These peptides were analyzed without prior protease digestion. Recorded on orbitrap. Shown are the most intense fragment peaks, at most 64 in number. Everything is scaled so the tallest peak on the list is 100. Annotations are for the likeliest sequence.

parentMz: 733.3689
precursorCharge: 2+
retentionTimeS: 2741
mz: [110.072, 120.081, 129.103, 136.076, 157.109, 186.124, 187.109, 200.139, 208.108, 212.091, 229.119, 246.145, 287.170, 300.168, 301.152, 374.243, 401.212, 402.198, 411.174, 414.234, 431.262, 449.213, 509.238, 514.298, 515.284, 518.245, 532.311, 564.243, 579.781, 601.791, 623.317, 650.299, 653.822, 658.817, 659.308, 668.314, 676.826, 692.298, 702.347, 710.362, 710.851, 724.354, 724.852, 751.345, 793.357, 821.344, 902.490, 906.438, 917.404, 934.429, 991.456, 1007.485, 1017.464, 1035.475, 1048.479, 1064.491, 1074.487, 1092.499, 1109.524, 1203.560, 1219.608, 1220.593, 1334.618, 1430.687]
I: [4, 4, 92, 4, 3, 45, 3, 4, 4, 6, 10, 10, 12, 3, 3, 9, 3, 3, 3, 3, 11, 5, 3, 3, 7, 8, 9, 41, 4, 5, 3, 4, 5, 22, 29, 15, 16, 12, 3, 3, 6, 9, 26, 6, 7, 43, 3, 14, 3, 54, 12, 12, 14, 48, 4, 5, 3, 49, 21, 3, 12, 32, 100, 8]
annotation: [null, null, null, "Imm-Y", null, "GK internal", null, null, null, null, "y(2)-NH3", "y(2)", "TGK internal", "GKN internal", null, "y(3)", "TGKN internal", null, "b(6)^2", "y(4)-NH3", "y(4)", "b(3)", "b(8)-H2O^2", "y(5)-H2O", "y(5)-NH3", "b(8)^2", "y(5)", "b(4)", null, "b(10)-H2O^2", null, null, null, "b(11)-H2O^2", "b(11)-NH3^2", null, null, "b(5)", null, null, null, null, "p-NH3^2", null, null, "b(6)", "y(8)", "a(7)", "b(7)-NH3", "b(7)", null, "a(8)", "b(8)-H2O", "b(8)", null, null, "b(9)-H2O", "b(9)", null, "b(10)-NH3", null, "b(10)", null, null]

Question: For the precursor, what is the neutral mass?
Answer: Neutral mass = 2 × (m/z − 1.00728) = 1464.723 Da.

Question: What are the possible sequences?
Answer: RYEDQELTGKNL (very strong, 99%)

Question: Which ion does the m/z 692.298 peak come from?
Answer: m/z 692.298 is b(5): the first 5 residues (RYEDQ), charge 1+.